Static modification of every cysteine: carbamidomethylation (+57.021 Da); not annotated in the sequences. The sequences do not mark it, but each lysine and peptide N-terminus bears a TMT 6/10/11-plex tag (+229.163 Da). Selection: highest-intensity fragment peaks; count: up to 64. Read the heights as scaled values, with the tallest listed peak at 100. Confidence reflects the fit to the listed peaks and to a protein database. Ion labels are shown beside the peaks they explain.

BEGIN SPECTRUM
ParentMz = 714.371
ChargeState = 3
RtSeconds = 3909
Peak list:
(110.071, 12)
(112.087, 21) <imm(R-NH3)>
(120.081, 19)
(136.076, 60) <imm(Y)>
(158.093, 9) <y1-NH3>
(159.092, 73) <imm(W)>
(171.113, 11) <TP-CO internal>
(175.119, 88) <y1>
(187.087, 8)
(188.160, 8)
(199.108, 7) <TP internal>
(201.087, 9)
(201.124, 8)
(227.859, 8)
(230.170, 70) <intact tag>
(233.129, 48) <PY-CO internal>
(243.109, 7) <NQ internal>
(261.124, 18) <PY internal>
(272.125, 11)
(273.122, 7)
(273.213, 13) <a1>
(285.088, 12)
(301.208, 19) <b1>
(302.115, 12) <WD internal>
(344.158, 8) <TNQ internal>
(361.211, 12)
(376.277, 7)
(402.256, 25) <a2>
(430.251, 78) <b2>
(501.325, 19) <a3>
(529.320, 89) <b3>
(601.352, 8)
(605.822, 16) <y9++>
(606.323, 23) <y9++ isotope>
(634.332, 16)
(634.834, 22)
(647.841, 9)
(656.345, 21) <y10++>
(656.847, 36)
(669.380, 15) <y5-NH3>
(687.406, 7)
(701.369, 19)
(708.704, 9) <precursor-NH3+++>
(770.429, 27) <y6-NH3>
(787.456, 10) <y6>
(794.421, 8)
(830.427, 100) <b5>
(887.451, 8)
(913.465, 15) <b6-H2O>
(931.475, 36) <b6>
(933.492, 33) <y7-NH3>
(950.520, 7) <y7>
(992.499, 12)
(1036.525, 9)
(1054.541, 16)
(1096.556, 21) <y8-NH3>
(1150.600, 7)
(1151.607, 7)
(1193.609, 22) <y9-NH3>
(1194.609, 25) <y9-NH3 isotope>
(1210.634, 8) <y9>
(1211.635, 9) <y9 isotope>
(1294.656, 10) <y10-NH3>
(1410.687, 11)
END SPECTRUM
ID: AEVWDTPYYTNQLRR (prob. 99%)
Molecular formula: C94[13C]4H146N25[15N]O28
Organism: Drosophila melanogaster
Residues the ladder does not order: W4-D5, P7-Y8, T10-R14

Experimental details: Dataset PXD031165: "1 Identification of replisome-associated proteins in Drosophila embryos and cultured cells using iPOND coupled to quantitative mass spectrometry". The sample was obtained from Drosophila melanogaster. Recorded for this sample: extract: iPOND streptavidin pull-down of EdU-labelled nascent chromatin; multiplexed conditions: EdU pulse and thymidine chase replicates. The protease here was trypsin. Note that fragmentation was by HCD.